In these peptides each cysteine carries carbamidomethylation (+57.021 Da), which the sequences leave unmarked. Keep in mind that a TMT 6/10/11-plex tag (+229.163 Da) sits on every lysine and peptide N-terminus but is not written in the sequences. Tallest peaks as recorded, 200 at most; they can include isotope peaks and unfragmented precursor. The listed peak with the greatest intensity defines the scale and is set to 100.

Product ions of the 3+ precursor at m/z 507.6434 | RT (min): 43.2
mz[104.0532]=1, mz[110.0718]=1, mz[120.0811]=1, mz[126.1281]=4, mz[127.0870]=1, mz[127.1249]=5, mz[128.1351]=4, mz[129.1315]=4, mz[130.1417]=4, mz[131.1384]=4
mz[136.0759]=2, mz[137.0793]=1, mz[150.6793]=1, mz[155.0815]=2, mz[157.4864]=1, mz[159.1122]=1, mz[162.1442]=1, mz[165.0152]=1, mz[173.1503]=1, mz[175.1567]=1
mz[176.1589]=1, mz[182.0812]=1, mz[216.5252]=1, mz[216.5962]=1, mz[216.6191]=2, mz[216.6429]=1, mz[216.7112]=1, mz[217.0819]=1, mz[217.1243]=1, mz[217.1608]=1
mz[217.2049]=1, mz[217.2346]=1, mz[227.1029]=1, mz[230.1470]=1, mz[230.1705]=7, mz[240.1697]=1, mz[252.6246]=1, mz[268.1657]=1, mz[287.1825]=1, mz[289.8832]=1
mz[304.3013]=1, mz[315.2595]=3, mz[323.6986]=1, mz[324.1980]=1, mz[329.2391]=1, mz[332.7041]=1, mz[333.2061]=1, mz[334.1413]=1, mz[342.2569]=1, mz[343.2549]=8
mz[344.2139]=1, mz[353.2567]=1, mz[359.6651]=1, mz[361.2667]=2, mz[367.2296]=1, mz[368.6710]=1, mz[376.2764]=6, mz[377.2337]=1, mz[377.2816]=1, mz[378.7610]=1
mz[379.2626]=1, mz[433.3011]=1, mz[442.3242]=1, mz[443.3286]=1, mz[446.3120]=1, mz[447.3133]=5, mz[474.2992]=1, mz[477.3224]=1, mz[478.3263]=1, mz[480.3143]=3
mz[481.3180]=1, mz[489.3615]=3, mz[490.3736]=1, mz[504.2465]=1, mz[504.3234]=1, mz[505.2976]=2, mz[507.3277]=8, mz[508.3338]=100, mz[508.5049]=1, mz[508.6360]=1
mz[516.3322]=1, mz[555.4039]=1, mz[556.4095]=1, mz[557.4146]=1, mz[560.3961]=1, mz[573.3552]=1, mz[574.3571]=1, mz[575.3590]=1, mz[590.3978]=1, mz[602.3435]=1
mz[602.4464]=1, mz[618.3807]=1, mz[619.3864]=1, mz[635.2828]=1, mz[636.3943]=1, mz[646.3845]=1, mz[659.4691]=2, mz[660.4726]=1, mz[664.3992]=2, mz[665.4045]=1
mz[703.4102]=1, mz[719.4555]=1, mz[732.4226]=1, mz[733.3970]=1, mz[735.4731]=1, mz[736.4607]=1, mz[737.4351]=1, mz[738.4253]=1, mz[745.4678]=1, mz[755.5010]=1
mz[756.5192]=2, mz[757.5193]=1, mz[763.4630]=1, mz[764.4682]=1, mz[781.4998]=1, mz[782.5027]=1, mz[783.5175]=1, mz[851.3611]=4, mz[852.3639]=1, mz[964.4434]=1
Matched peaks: 376.2764 y1 +K, 477.3224 y2 +T, 590.3978 y3 +I, 719.4555 y4 +E, 343.2549 b1 +I, 474.2992 b2 +M, 602.3435 b3 +Q, 703.4102 b4 +T, 315.2595 a1, 574.3571 a3, 104.0532 imm M, 230.1705 whole tag, 126.1281 reporter ion, 127.1249 reporter ion, 128.1351 reporter ion, 129.1315 reporter ion, 130.1417 reporter ion, 131.1384 reporter ion, 377.2816 y1 M+1, 478.3263 y2 M+1, 575.3590 a3 M+1
Ranking:
  IMQTVEITK	very high, 99%
Mods: only the fixed ones
Precursor mass error: +2.2 ppm
Intensity explained: 23%
Cleavages seen: 8 of 8
Species: Rattus norvegicus

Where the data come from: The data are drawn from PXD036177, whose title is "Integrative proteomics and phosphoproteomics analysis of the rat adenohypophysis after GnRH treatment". The sample material stems from Rattus norvegicus. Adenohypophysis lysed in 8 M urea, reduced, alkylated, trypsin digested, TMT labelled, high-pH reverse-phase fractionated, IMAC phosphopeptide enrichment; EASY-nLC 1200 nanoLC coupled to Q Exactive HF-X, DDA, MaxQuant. Cleavage enzyme: trypsin. The peptide ions were fragmented by HCD.